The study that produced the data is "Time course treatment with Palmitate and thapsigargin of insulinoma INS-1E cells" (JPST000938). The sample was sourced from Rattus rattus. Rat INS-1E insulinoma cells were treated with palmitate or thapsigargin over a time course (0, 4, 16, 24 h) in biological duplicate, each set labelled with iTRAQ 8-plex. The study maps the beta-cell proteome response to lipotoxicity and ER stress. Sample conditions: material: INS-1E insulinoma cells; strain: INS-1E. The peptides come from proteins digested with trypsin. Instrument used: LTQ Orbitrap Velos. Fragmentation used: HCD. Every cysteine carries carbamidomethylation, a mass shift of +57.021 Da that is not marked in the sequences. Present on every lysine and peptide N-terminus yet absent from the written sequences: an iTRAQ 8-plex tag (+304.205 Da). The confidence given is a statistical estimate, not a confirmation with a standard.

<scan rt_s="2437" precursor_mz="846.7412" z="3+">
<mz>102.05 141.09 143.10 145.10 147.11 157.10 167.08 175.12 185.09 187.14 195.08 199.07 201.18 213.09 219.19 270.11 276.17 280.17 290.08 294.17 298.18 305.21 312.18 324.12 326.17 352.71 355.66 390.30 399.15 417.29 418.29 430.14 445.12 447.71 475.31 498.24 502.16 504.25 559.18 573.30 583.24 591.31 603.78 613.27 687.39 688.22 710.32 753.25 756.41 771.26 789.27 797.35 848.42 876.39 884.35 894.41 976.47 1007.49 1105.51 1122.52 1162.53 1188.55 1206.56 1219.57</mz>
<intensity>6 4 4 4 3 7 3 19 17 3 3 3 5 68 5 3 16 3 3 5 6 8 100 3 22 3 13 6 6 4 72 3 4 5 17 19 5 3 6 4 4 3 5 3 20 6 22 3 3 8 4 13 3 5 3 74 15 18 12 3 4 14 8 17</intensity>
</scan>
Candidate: IGPDCEETLPDLPSPDADHR [0.99]
Modified residues: only the fixed ones; Elemental formula: C100[13C]7H168N29[15N]O39S; Matched intensity: 85%; Backbone bonds with an ion: 16 of 19; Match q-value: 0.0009; Protein match: Centromere/kinetochore protein zw10 homolog (Zw10, Q4V8C2); Order taken from the database: P3-D4, C5-E6, A17-D18
Fragment matches:
ion	m/z
y2	312.18
y8	894.41
b1	418.29
internal-PD	213.09
internal-LPD	326.17
y6	710.32
b4	687.39
y1	175.12
y4	498.24
y9	1007.49
b2	475.31
internal-PS	185.09
y11	1219.57
b6	976.47
b8-H2O	1188.55
y6^2+	355.66
y7	797.35
b7	1105.51
b8	1206.56
intact tag	305.21
internal-PS-CO	157.10
internal-LPS	298.18
imm. E	102.05
a1	390.30
internal-PDAD	399.15
y8-H2O	876.39
y8^2+	447.71
internal-PDCE	502.16
y2-H2O	294.17
internal-PSPDAD	583.24
y10	1122.52
y5	613.27
y9^2+	504.25
internal-GPD	270.11
internal-CE	290.08
internal-LPS-H2O	280.17
internal-GPDC	430.14
internal-PS-H2O	167.08